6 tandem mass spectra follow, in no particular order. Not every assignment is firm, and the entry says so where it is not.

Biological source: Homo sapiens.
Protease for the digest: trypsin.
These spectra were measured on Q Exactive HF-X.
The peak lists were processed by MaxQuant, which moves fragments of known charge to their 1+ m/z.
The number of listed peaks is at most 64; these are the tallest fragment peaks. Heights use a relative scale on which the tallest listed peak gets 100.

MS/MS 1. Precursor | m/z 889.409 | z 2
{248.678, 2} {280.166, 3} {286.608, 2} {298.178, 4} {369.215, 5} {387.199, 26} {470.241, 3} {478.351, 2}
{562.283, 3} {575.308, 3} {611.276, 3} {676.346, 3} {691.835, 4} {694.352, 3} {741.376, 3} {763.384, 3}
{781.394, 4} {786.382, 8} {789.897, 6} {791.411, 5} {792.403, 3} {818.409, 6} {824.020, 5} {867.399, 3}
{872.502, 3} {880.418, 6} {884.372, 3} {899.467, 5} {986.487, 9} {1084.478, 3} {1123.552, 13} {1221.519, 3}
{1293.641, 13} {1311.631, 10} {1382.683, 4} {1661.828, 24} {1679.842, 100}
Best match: TPVASTHSISSAAT[+79.9663]PDR
Reliability: probable, 90%
Competing matches: TPVASTHSIS[+79.9663]SAATPDR (unlikely, 5%)
Formula: C70H117N22O30P; Bond coverage: 6 of 16; Organism: Homo sapiens
Fragment ions (top candidate): 387.199 y3, 1084.478 y10, 1221.519 y11, 611.276 y11++, 298.178 b3, 369.215 b4, 694.352 b7, 781.394 b8, 470.241 y4-H3PO4, 786.382 y8-H3PO4, 899.467 y9-H3PO4, 986.487 y10-H3PO4, 1123.552 y11-H3PO4, 562.283 y11-H3PO4++, 1311.631 y13-H3PO4, 1382.683 y14-H3PO4, 691.835 y14-H3PO4++, 741.376 y15-H3PO4++, 789.897 y16-H3PO4++, 280.166 b3-H2O, 676.346 b7-H2O, 763.384 b8-H2O, 1293.641 b14-H3PO4, 880.418 precursor-H2O++

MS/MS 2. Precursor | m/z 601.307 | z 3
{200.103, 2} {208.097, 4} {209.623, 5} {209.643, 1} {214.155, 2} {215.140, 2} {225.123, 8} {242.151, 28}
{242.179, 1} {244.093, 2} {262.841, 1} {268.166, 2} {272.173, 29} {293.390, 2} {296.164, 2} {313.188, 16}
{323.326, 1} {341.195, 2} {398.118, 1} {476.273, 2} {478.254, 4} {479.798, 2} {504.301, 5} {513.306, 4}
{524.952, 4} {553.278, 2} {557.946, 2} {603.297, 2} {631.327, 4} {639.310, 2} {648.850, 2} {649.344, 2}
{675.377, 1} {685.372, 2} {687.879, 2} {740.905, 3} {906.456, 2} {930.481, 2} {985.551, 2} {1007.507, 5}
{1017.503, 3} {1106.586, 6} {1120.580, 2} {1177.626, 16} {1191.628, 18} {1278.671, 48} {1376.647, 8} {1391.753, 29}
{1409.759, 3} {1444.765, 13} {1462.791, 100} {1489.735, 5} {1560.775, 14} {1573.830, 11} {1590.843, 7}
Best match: LQAITASSANLRHS[+79.9663]PR
Reliability: probable, 95%
Competing matches: none found
Formula: C72H125N26O26P; Bond coverage: 4 of 15; Organism: Homo sapiens
Fragment ions: 272.173 y2, 1376.647 y12, 1489.735 y13, 1560.775 y14, 242.151 b2, 313.188 b3, 341.195 y3-H3PO4, 478.254 y4-H3PO4, 1106.586 y10-H3PO4, 1177.626 y11-H3PO4, 1278.671 y12-H3PO4, 1391.753 y13-H3PO4, 1462.791 y14-H3PO4, 1590.843 y15-H3PO4, 225.123 b2-NH3, 296.164 b3-NH3, 214.155 a2, 200.103 internal QA, 215.140 internal IT

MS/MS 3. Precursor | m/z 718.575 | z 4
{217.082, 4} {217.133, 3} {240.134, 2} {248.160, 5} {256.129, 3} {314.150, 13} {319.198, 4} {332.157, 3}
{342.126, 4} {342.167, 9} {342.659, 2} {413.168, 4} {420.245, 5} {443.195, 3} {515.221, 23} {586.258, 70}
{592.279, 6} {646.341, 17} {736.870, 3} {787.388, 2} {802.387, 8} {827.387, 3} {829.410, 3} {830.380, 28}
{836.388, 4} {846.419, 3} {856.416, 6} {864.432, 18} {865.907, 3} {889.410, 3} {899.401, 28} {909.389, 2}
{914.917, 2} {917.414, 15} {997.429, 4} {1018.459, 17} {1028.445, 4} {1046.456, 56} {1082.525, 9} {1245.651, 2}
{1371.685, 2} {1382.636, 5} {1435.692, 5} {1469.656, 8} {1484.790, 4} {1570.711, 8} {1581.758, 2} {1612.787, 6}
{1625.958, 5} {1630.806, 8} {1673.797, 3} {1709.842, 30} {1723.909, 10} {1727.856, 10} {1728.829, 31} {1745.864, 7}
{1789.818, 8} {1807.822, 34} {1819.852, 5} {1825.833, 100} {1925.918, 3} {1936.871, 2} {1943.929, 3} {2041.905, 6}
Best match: RGEGDAPFSEPGTTSTQRPSS[+79.9663]PETATK
Reliability: likely, 80%
Competing matches: RGEGDAPFSEPGTTSTQRPS[+79.9663]SPETATK (unlikely, 15%)
Organism: Homo sapiens
Fragment ions (top candidate): 248.160 y2, 319.198 y3, 420.245 y4, 646.341 y6, 997.429 y9, 1382.636 y12, 1469.656 y13, 1570.711 y14, 836.388 y15++, 1825.833 y17, 2041.905 y19, 515.221 b5, 586.258 b6, 830.380 b8, 917.414 b9, 1046.456 b10, 802.387 y8-H3PO4, 1371.685 y13-H3PO4, 736.870 y14-H3PO4++, 787.388 y15-H3PO4++, 1630.806 y16-H3PO4, 1727.856 y17-H3PO4, 1807.822 y17-H2O, 864.432 y17-H3PO4++, 1936.871 y18-H2O, 1943.929 y19-H3PO4, 899.401 b9-H2O, 1028.445 b10-H2O, 889.410 a9, 1018.459 a10, 217.082 internal SE, 256.129 internal PGT

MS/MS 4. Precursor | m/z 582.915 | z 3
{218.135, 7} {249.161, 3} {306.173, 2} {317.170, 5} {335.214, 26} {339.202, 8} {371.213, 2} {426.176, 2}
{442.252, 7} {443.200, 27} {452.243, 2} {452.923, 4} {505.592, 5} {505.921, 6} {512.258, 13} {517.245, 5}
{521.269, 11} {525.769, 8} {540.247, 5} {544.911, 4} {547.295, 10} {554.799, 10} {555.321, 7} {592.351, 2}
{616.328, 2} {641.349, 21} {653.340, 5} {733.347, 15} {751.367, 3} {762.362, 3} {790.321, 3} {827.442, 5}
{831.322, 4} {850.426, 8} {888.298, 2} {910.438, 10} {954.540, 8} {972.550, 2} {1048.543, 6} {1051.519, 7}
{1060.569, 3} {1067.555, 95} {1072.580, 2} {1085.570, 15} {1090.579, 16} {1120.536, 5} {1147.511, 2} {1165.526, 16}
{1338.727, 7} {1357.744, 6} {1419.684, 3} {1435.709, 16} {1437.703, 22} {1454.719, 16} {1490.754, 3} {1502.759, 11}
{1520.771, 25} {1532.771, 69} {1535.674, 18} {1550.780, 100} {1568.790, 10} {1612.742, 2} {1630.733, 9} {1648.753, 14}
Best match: RGNDPLTSS[+79.9663]PGRS[+79.9663]SR
Reliability: unlikely, 25%
Competing matches: RGNDPLTSS[+79.9663]PGRSS[+79.9663]R (unlikely, 20%); RGNDPLT[+79.9663]SSPGRS[+79.9663]SR (unlikely, 15%); RGNDPLT[+79.9663]SSPGRSS[+79.9663]R (unlikely, 10%)
Fragment ions (top candidate): 443.200 b4, 540.247 b5, 653.340 b6, 641.349 y6-H3PO4, 888.298 y7-H2O, 426.176 b4-NH3, 910.438 b9-H3PO4, 512.258 a5

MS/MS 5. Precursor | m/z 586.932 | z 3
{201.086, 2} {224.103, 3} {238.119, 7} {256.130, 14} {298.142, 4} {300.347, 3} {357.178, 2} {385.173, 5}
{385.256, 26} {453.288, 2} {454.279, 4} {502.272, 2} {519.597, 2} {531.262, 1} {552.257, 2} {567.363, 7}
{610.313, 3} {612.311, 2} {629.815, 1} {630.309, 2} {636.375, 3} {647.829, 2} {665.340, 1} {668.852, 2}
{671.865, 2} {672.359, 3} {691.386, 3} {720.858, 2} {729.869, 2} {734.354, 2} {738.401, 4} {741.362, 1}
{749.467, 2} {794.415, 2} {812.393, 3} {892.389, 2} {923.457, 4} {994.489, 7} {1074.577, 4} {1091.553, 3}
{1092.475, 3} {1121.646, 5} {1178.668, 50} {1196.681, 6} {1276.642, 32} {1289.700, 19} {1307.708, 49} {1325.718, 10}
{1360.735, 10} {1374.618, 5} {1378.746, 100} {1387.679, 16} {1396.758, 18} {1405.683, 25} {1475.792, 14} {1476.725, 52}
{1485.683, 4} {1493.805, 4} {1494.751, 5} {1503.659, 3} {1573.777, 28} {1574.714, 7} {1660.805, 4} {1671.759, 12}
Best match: SPAEGSERLS[+79.9663]LS[+79.9663]PLR
Reliability: probable, 85%
Competing matches: SPAEGS[+79.9663]ERLSLS[+79.9663]PLR (unlikely, 10%)
Formula: C67H117N21O30P2; Bond coverage: 7 of 14; Organism: Homo sapiens
Fragment ions (top candidate): 385.256 y3, 552.257 y4, 665.340 y5, 1374.618 y11, 1503.659 y12, 1574.714 y13, 1671.759 y14, 256.130 b3, 385.173 b4, 454.279 y4-H3PO4, 567.363 y5-H3PO4, 734.354 y6-H3PO4, 502.272 y8-H3PO4++, 610.313 y10-H3PO4++, 1276.642 y11-H3PO4, 1405.683 y12-H3PO4, 1476.725 y13-H3PO4, 1573.777 y14-H3PO4, 238.119 b3-H2O, 357.178 a4, 298.142 internal PAE

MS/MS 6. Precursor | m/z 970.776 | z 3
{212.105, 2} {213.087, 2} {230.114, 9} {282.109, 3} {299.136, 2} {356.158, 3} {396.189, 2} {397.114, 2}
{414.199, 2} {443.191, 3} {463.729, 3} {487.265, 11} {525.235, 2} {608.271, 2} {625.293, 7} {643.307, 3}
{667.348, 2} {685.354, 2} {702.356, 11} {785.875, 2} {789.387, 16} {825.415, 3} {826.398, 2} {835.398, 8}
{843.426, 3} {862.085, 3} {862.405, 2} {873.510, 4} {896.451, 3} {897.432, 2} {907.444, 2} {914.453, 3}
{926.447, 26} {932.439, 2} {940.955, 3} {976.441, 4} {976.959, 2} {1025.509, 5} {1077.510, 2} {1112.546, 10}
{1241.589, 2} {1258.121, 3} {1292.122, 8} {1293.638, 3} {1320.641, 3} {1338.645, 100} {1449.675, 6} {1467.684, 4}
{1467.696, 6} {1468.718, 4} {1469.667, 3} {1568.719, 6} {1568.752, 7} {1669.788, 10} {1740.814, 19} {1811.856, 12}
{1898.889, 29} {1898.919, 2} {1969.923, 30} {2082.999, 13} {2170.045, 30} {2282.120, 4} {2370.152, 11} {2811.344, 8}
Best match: TQS[+79.9663]GSSLSLASAATTEPESVHSGGTPSQR
Reliability: probable, 85%
Competing matches: TQSGS[+79.9663]SLSLASAATTEPESVHSGGTPSQR (unlikely, 5%)
Formula: C114H189N36O51P; Bond coverage: 20 of 28; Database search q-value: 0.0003; Organism: Homo sapiens
Fragment ions (top candidate): 487.265 y4, 702.356 y7, 789.387 y8, 926.447 y9, 463.729 y9++, 1025.509 y10, 1112.546 y11, 1241.589 y12, 1338.645 y13, 1467.684 y14, 1568.719 y15, 1669.788 y16, 835.398 y16++, 1740.814 y17, 1811.856 y18, 1898.889 y19, 1969.923 y20, 2082.999 y21, 2170.045 y22, 2370.152 y24, 230.114 b2, 397.114 b3, 1320.641 y13-H2O, 1449.675 y14-H2O, 826.398 y16-H2O++, 862.405 y17-NH3++, 897.432 y18-H2O++, 976.959 y20-NH3++, 1292.122 y27-H3PO4++, 212.105 b2-H2O, 213.087 b2-NH3, 299.136 b3-H3PO4, 356.158 b4-H3PO4, 443.191 b5-H3PO4, 643.307 b7-H3PO4, 843.426 b9-H3PO4, 914.453 b10-H3PO4, 414.199 internal TPSQ